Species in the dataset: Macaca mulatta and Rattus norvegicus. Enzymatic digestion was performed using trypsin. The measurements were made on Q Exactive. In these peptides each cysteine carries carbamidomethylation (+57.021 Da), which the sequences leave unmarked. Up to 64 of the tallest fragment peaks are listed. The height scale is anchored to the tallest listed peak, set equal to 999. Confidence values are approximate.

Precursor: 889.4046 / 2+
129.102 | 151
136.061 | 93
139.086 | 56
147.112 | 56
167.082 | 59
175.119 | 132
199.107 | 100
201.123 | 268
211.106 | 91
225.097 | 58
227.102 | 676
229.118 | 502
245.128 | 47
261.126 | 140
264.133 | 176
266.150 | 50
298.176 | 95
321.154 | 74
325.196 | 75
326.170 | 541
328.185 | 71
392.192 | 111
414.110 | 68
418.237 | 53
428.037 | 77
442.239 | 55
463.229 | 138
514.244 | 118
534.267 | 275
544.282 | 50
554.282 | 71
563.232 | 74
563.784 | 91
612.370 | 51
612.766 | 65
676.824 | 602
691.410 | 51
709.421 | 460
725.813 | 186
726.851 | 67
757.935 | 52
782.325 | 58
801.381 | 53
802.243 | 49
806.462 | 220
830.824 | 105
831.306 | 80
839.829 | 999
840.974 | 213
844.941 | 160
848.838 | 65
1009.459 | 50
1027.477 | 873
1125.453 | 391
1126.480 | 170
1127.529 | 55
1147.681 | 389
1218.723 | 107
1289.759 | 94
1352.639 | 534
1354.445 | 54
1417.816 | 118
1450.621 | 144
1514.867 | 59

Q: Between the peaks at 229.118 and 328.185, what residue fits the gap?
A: It works out to 99.067, which fits valine (V) (residue mass 99.068).

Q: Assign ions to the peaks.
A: 175.119 [y1+], 201.123 [a2+], 211.106 [b2-H2O+], 229.118 [b2+], 326.170 [int(VPE)], 328.185 [b3+], 418.237 [y3+], 514.244 [y9-H3PO4++], 544.282 [y5-H3PO4+], 554.282 [b5+], 563.232 [y9++], 612.766 [y10++], 676.824 [y12-H3PO4++], 725.813 [y12++], 801.381 [y7-H3PO4+], 1027.477 [y9-H3PO4+], 1125.453 [y9+], 1352.639 [y12-H3PO4+], 1450.621 [y12+]

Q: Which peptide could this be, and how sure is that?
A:
1) EVVPEVPEEQGS[Phospho]KDR, 0.99